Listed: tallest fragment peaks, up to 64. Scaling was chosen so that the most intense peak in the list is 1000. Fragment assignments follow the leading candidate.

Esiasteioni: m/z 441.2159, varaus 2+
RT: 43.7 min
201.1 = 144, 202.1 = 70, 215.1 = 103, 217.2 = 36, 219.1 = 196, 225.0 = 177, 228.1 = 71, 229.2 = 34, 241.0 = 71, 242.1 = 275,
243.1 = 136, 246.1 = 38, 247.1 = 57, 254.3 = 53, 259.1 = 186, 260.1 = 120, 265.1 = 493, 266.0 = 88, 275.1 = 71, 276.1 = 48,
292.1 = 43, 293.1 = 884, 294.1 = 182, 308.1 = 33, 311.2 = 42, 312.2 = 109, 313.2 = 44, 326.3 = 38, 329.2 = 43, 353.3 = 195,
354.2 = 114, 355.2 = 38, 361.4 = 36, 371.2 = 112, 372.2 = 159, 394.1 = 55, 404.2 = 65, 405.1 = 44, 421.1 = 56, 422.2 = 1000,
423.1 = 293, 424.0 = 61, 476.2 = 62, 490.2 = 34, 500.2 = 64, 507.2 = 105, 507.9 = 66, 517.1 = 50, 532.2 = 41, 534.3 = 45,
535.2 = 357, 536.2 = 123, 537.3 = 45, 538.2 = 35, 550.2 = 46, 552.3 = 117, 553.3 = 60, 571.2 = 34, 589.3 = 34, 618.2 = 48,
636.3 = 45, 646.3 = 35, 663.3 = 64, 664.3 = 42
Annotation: 219.1 y2 +VT; 589.3 y5 +ELQ; 293.1 b2 +YE; 422.2 b3 +E; 535.2 b4 +L; 663.3 b5 +Q; 201.1 y2-H2O; 329.2 y3-H2O; 275.1 b2-H2O; 404.2 b3-H2O; 646.3 b5-NH3; 265.1 a2; 394.1 a3; 423.1 b3 iso1; 536.2 b4 iso1
Best hit: YEELQVT
ID confidence: 0.80
Measured neutral mass: 880.417 Da

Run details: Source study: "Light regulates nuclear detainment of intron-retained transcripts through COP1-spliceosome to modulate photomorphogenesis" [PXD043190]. Sample from Arabidopsis thaliana. Sample conditions: genotype: DCS5 overexpression (YFP tag); treatment: immunoprecipitation bait DCS5 (YFP tag). Cleaved with trypsin. Note that the data were acquired on Orbitrap Fusion with HCD fragmentation. MS2 resolution: low (0.5 m/z tolerance).